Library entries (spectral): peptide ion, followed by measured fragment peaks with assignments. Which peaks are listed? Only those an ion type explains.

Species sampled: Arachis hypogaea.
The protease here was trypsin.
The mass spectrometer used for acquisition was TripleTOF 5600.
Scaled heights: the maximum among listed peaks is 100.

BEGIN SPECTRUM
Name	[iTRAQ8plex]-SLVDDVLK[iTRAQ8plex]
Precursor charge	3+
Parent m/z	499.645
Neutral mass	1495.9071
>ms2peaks
	305.210   30 "whole tag"
	392.241   55 "b1"
	451.317   100 "y1"
	477.332   14 "a2"
	487.323   12 "b2-H2O"
	505.329   49 "b2"
	564.401   55 "y2"
	604.391   12 "b3"
	701.425   7 "b4-H2O"
	719.423   13 "b4"
	834.456   91 "b5"
END SPECTRUM
Estimated confidence: 99%

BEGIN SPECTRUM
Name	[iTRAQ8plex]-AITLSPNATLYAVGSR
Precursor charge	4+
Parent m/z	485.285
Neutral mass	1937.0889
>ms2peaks
	175.117   52 "y1"
	302.145   16 "y3-NH3"
	305.210   37 "whole tag"
	319.170   36 "y3"
	376.247   100 "b1"
	418.239   46 "y4"
	489.274   34 "y5"
	489.338   29 "b2"
	572.375   37 "b3-H2O"
	590.379   20 "b3"
	652.342   57 "y6"
	790.513   14 "b5"
END SPECTRUM
Estimated confidence: 99%

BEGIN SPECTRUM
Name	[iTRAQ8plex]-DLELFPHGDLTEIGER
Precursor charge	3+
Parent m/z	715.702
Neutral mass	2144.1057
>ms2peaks
	110.069   41 "imm(H)"
	175.117   31 "y1"
	305.216   24 "whole tag"
	420.244   54 "b1"
	505.334   14 "a2"
	533.325   16 "b2"
	662.374   100 "b3"
	775.449   51 "b4"
	817.448   34 "y7"
	932.487   23 "y8"
	989.496   40 "y9"
	1126.557   28 "y10"
	1223.615   42 "y11"
END SPECTRUM
Estimated confidence: 99%

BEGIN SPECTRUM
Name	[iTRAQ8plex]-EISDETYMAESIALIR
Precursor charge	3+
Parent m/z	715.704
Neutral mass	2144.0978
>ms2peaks
	136.074   100 "imm(Y)"
	175.116   19 "y1"
	288.202   9 "y2"
	434.253   54 "b1"
	472.325   23 "y4"
	519.349   11 "a2"
	547.343   22 "b2"
	585.397   11 "y5"
	672.442   27 "y6"
	749.393   21 "b4"
	801.487   26 "y7"
	872.508   10 "y8"
	878.426   7 "b5"
	961.497   33 "b6-H2O"
	979.477   18 "b6"
	1003.562   17 "y9"
	1142.546   10 "b7"
	1166.612   8 "y10"
END SPECTRUM
Estimated confidence: 99%